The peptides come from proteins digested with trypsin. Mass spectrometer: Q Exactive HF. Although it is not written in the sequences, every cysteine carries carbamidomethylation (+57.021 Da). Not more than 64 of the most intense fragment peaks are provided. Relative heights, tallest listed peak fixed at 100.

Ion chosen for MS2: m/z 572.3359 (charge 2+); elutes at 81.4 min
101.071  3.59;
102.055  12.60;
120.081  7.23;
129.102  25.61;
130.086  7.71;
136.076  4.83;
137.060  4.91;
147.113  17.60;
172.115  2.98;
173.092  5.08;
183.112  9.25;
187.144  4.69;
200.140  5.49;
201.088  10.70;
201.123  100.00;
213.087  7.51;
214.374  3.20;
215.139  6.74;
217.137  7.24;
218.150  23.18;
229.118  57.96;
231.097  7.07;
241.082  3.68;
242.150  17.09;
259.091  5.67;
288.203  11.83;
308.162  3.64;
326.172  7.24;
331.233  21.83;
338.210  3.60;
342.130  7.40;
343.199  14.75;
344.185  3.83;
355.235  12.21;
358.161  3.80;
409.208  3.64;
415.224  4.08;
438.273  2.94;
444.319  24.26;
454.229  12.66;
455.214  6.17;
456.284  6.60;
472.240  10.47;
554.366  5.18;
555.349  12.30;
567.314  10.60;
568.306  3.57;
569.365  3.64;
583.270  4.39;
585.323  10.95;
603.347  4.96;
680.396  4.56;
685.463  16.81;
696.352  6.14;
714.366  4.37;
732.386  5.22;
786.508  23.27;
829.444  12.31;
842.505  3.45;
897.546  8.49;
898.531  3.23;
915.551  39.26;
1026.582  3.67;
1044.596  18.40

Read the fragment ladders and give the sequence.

A neutral mass of 1142.657 Da follows from the precursor at m/z 572.3359 with charge 2+.

y series, read from the C-terminus, beginning at water plus a proton (19.018):
y1 147.113: +128.095 = K
y2 218.150: +71.037 = A
y3 331.233: +113.083 = L/I
y4 444.319: +113.086 = L/I
y6 685.463: +241.144 = a gap, perhaps L/I + Q
y7 786.508: +101.045 = T
y8 915.551: +129.043 = E
y9 1044.596: +129.045 = E
Mass difference, last y ion to MH+: 99.07 = V

b series | from N-terminus | start H+ (1.007):
b2 229.118: +228.111 = a gap, perhaps D + L/I, or E + V, or M + P
b3 358.161: +129.043 = E

The steps fix VEET(241.144 Da)LLAK, where a mass stands for residues that they leave open. Any L could be I.

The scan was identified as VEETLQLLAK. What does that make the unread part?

Gap 241.144 -> LQ (241.143)
Peptide mass: 1142.655 Da (calculated).

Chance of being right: 99%
Ion assignments:
101.071 imm. Q
102.055 imm. E
129.102 y_1-H2O
130.086 y_1-NH3
147.113 y_1
187.144 int TL-CO
200.140 y_2-H2O
201.123 a_2
213.087 int ET-H2O
215.139 int TL
218.150 y_2
229.118 b_2
231.097 int ET
241.082 int EE-H2O
242.150 int LQ
259.091 int EE
331.233 y_3
343.199 int TLQ
355.235 int LQL
358.161 b_3
444.319 y_4
456.284 int TLQL
472.240 int ETLQ
555.349 y_5-NH3
685.463 y_6
786.508 y_7
897.546 y_8-H2O
898.531 y_8-NH3
915.551 y_8
1026.582 y_9-H2O
1044.596 y_9